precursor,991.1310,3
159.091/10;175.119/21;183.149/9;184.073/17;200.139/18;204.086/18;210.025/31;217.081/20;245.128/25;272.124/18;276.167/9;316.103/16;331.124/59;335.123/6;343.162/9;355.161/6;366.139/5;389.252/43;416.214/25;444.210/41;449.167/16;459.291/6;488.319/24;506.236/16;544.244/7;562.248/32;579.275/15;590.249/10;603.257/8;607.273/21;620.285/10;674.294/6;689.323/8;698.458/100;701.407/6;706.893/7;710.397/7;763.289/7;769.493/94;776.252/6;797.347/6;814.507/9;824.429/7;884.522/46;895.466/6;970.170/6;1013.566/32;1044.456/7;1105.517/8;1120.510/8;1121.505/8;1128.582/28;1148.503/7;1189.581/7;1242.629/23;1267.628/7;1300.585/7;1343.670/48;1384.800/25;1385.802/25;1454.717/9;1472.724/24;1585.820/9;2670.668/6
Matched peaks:
y6	698.458
y7	769.493
b3	331.124
y12	1343.670
y8	884.522
y3	389.252
b4	444.210
y9	1013.566
y10	1128.582
a4	416.214
internal-PF	245.128
y13	1472.724
y4	488.319
y11	1242.629
y1	175.119
b5	607.273
b2	217.081
internal-PFFN	506.236
a5	579.275
internal-PFFNN	620.285
b5-NH3	590.249
y2	276.167
internal-DNL	343.162
y14	1585.820
y13-H2O	1454.717
What it could be:
- TDNLYPFFNNC[Carbamidomethyl]LETNDEDAPIVLTR [confident]
Calculated mass: 2970.3706 Da; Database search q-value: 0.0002; Protein's organism: Salmo salar; Precursor neutral mass: 2970.371 Da; Specificity: one end was not made by the enzyme

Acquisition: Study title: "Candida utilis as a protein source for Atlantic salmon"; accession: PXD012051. The sample is from Salmo salar. Recorded for this sample: material: blood plasma. enzyme=trypsin. Source instrument: Q Exactive.